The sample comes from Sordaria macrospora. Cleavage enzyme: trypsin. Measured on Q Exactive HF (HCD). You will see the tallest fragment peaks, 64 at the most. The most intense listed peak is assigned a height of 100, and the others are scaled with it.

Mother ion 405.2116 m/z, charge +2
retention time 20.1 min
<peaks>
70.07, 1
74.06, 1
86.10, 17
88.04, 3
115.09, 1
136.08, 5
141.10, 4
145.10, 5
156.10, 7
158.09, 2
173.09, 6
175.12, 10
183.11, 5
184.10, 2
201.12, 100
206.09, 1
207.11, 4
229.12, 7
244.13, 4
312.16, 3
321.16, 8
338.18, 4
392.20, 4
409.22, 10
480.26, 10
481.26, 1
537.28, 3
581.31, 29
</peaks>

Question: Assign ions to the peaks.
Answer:
y1 +R	175.12
y2 +Y	338.18
y3 +A	409.22
y4 +A	480.26
y5 +T	581.31
b2 +DI	229.12
y1-NH3	158.09
y2-NH3	321.16
y3-NH3	392.20
b3-H2O	312.16
a1	88.04
a2	201.12
internal TA-CO	145.10
internal TA	173.09
internal TAA	244.13
immonium T	74.06
immonium L/I	86.10
immonium Y	136.08

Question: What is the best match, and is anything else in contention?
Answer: {"DITAAYR": 0.99}

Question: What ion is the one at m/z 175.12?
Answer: The ion at m/z 175.12 is y1, corresponding to the last residue (R), charge 1+.

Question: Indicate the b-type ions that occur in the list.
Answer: b2.

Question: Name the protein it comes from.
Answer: 6-phosphogluconate dehydrogenase, decarboxylating (SMACR_02832, A0A8S9A005), residues 377 to 383.